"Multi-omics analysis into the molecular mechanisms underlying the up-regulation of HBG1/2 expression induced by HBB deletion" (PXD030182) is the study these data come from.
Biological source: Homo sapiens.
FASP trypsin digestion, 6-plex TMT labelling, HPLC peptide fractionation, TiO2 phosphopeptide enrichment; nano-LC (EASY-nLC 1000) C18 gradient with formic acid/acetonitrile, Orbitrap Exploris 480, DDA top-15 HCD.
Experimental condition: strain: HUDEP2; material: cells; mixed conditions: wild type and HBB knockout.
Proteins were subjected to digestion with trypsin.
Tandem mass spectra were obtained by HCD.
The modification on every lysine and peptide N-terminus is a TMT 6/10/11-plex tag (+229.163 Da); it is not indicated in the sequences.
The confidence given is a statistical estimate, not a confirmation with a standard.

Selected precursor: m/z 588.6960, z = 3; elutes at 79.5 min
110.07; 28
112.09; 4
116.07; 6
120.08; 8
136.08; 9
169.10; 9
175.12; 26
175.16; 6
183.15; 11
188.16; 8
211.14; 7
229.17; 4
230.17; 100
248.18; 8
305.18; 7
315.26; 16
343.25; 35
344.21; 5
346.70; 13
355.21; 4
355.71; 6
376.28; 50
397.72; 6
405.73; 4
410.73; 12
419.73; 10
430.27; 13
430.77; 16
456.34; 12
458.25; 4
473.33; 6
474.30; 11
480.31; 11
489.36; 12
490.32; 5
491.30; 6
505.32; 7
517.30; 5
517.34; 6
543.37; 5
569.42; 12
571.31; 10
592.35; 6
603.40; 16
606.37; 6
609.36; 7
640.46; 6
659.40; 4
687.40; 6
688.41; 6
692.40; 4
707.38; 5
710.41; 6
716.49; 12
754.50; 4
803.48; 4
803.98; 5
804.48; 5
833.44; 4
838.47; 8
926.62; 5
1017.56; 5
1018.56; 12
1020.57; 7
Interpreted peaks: 110.07 = imm(H), 230.17 = whole tag, 305.18 = b3^2+, 315.26 = a1, 343.25 = b1, 346.70 = b4-H2O^2+, 355.71 = b4^2+, 376.28 = y1, 410.73 = b5-H2O^2+, 419.73 = b5^2+, 480.31 = b2, 489.36 = y2, 603.40 = y3, 609.36 = b3, 692.40 = b4-H2O, 710.41 = b4, 716.49 = y4, 838.47 = b5, 926.62 = y6
Suggested sequence: IHETQPLLNLK
Match confidence: 0.99
Mods: only the fixed ones; Formula: C75[13C]8H140N18[15N]2O21; Calculated monoisotopic mass: 1763.0711 Da; Mass error: -2.8 ppm; Intensity explained: 52%; Bonds covered: 9 of 10; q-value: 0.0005; Source protein: Polycomb group RING finger protein 1 (PCGF1, Q9BSM1); Position in protein: 89-99; Residues the ladder does not order: P6-L7